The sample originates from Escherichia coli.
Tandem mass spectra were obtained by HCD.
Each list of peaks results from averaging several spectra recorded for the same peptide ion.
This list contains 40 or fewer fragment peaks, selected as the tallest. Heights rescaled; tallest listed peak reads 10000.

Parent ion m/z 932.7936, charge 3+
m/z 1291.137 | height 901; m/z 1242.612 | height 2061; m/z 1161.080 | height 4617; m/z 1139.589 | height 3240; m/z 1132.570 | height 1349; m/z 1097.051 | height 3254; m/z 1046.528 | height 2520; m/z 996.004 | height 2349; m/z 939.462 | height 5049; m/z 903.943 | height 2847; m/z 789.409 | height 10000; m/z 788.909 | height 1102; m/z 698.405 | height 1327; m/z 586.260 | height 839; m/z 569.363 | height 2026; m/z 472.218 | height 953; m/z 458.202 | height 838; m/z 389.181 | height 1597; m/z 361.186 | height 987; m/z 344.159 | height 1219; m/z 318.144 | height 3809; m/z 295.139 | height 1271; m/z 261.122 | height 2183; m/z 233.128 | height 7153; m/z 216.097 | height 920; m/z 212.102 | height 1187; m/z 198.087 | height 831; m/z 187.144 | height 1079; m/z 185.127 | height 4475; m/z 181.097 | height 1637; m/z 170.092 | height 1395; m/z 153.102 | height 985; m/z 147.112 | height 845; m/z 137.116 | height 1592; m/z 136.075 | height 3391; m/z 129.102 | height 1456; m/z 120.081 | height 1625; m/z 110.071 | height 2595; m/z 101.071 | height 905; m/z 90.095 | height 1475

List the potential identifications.
GGTPYGATTIAGGDGSR[Label:13C(6)15N(4)]QPSQEELSIAR[Label:13C(6)15N(4)] (confidence 0.99)

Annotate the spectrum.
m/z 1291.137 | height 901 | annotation y25++; m/z 1242.612 | height 2061 | annotation y24++; m/z 1161.080 | height 4617 | annotation y23++; m/z 1139.589 | height 3240 | annotation y10; m/z 1132.570 | height 1349 | annotation y22++; m/z 1097.051 | height 3254 | annotation y21++; m/z 1046.528 | height 2520 | annotation y20++; m/z 996.004 | height 2349 | annotation y19++; m/z 939.462 | height 5049 | annotation y18++; m/z 903.943 | height 2847 | annotation y17++; m/z 789.409 | height 10000 | annotation y14++; m/z 788.909 | height 1102 | annotation ?; m/z 698.405 | height 1327 | annotation y6; m/z 586.260 | height 839 | annotation b7-H2O; m/z 569.363 | height 2026 | annotation y5; m/z 472.218 | height 953 | annotation ?; m/z 458.202 | height 838 | annotation b5-H2O; m/z 389.181 | height 1597 | annotation internal-PYGA; m/z 361.186 | height 987 | annotation ?; m/z 344.159 | height 1219 | annotation ?; m/z 318.144 | height 3809 | annotation internal-PYG; m/z 295.139 | height 1271 | annotation b4-H2O; m/z 261.122 | height 2183 | annotation internal-PY; m/z 233.128 | height 7153 | annotation internal-PY-CO; m/z 216.097 | height 920 | annotation b3; m/z 212.102 | height 1187 | annotation ?; m/z 198.087 | height 831 | annotation b3-H2O; m/z 187.144 | height 1079 | annotation ?; m/z 185.127 | height 4475 | annotation y1; m/z 181.097 | height 1637 | annotation ?; m/z 170.092 | height 1395 | annotation ?; m/z 153.102 | height 985 | annotation ?; m/z 147.112 | height 845 | annotation ?; m/z 137.116 | height 1592 | annotation ?; m/z 136.075 | height 3391 | annotation imm(Y); m/z 129.102 | height 1456 | annotation ?; m/z 120.081 | height 1625 | annotation ?; m/z 110.071 | height 2595 | annotation ?; m/z 101.071 | height 905 | annotation imm(Q); m/z 90.095 | height 1475 | annotation ?

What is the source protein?
NAD(P)H dehydrogenase (quinone) (wrbA, P0A8G6), residues 156 to 183.

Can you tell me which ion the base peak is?
The peak at m/z 789.409 comes from y14++, that is, the last 14 residues (GSRQPSQEELSIAR), charge 2+.

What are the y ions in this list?
y1, y5, y6, y10, y14, y17, y18, y19, y20, y21, y22, y23, y24 and y25.